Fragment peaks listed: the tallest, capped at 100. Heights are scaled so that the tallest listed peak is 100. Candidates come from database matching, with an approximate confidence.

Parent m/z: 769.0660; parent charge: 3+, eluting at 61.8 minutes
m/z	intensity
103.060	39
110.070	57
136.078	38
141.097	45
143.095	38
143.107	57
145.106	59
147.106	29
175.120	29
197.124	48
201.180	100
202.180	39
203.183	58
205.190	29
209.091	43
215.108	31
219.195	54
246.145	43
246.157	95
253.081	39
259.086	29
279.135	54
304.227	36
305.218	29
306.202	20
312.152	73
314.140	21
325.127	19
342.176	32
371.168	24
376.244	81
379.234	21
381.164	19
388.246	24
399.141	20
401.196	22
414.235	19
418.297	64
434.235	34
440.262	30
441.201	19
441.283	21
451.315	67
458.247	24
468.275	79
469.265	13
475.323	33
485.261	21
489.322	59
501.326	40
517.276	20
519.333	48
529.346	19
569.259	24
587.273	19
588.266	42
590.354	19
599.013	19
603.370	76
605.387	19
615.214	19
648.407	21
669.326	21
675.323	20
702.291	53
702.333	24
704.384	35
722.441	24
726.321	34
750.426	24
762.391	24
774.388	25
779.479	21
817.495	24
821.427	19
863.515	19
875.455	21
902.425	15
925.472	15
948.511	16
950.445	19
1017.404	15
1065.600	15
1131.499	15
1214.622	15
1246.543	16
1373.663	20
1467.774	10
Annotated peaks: 175.12 (y1 +R) | 726.32 (y5) | 1131.50 (y8 +YEI) | 1246.54 (y9 +D) | 376.24 (b1 +[+304.2054]-A) | 489.32 (b2 +I) | 603.37 (b3 +N) | 750.43 (b4 +F) | 863.52 (b5 +L) | 950.45 (y7-H2O) | 722.44 (a4) | 136.08 (imm. Y)
Ranked matches:
1. [+304.2054]-AINFLPVDYEIEYVC[+57.0215]R (90%)
Chemical formula: C99[13C]7H161N24[15N]O30S; Theoretical neutral mass: 2304.1767 Da; Explained intensity: 15%; Backbone bonds with an ion: 9 of 15; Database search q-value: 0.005; Measured neutral mass: 2304.176 Da

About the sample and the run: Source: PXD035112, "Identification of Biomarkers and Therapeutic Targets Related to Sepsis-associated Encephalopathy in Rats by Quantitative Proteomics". Origin (species): Rattus norvegicus. Sample details: strain: Sprague-Dawley; material: whole brain tissue; time: 24 h after surgery; mixed groups: cecal ligation and puncture sepsis and sham surgery. Protease used: trypsin. Data acquired on TripleTOF 5600.